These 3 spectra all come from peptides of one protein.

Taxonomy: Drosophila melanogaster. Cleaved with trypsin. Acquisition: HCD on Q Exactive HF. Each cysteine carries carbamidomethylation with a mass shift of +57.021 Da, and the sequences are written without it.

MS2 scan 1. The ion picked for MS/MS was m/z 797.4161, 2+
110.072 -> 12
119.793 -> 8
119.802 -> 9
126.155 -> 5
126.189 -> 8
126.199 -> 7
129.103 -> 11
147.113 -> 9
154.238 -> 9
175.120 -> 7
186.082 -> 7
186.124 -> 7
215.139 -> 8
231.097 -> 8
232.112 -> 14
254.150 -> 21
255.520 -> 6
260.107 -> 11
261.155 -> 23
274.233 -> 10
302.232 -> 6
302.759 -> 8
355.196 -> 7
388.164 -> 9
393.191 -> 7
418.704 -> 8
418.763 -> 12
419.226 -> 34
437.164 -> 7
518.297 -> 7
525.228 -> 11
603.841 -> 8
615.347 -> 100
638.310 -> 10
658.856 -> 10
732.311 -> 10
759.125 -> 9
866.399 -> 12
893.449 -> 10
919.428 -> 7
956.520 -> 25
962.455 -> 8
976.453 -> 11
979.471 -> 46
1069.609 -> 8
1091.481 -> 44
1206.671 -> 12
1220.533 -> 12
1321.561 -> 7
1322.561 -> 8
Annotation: 147.113 y1 +K; 261.155 y3 +GG; 419.226 y5 +GT; 518.297 y6 +V; 615.347 y7 +P; 956.520 y10 +NNI; 1069.609 y11 +L; 1206.671 y12 +H; 603.841 y12(2+); 260.107 b2 +CV; 388.164 b3 +Q; 525.228 b4 +H; 638.310 b5 +L; 866.399 b7 +NN; 979.471 b8 +I; 129.103 y1-H2O; 186.124 y2-H2O; 658.856 y13-H2O(2+); 962.455 b8-NH3; 232.112 a2; 254.150 PVG internal; 110.072 immonium H
Peptide: CVQHLNNIPVGTGGK
Certainty: 0.99
Close rivals: none found

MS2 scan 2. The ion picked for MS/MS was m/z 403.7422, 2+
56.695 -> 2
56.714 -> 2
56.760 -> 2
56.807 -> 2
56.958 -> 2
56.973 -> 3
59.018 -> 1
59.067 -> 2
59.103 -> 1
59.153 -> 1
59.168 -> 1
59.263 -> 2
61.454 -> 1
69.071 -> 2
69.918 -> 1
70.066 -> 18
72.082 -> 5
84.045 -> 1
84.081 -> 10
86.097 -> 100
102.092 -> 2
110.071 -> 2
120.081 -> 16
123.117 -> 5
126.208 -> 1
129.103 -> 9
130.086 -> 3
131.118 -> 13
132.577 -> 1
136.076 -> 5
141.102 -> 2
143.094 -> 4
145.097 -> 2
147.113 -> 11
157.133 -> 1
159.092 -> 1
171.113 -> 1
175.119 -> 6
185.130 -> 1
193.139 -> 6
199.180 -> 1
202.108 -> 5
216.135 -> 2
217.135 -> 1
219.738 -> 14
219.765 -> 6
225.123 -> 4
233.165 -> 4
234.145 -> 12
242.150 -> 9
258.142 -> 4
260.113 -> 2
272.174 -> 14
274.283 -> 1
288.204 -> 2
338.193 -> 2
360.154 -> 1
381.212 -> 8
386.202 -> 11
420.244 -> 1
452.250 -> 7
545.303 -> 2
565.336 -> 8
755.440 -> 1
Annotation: 147.113 y1 +K; 234.145 y2 +S; 381.212 y3 +F; 452.250 y4 +A; 565.336 y5 +I; 242.150 b2 +IQ; 129.103 y1-H2O; 130.086 y1-NH3; 216.135 y2-H2O; 338.193 y6-H2O(2+); 225.123 b2-NH3; 157.133 IA-CO internal; 185.130 IA internal; 84.045 immonium Q-NH3; 84.081 immonium K-NH3; 86.097 immonium L/I; 120.081 immonium F
Peptide: IQIAFSK
Certainty: 0.99
Close rivals: none found

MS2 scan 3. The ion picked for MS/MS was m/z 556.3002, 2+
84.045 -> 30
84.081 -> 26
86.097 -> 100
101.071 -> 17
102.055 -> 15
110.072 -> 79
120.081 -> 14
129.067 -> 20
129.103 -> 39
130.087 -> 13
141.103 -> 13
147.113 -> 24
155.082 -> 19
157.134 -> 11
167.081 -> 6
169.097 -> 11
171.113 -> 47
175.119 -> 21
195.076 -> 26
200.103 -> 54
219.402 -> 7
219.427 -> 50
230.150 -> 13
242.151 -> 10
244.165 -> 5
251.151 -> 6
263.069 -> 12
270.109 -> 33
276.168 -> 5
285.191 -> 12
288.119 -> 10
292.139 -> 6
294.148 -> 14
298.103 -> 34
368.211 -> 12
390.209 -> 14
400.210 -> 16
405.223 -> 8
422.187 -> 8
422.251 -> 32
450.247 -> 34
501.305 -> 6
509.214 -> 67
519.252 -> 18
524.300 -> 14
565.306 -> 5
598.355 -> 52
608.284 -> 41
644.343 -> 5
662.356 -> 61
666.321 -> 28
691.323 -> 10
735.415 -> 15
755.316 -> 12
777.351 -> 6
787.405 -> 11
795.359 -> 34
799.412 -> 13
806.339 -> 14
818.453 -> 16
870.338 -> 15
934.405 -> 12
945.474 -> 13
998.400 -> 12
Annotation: 147.113 y1 +K; 294.148 y2 +M[Oxidation]; 565.306 y5 +TGL; 662.356 y6 +P; 799.412 y7 +H; 400.210 y7(2+); 129.067 b2 +GA; 200.103 b3 +A; 450.247 b5 +IH; 818.453 b9; 129.103 y1-H2O; 130.087 y1-NH3; 230.150 y2-CH4SO; 390.209 y3-NH3; 501.305 y5-CH4SO; 598.355 y6-CH4SO; 644.343 y6-H2O; 735.415 y7-CH4SO; 368.211 y7-CH4SO(2+); 101.071 a2; 422.251 a5; 524.300 parent-CH4SO(2+); 84.081 immonium K-NH3; 86.097 immonium L/I; 110.072 immonium H
Peptide: GAAIHPTGLM[Oxidation]K
Certainty: 0.99
Close rivals: none found

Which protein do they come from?
Smooth, isoform T (sm, A0A0B4K7I2).

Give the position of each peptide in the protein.
GAAIHPTGLMK (284-294), CVQHLNNIPVGTGGK (371-385), IQIAFSK (386-392).

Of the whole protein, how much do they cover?
The peptides include 33 of the 552 residues of the protein (6%).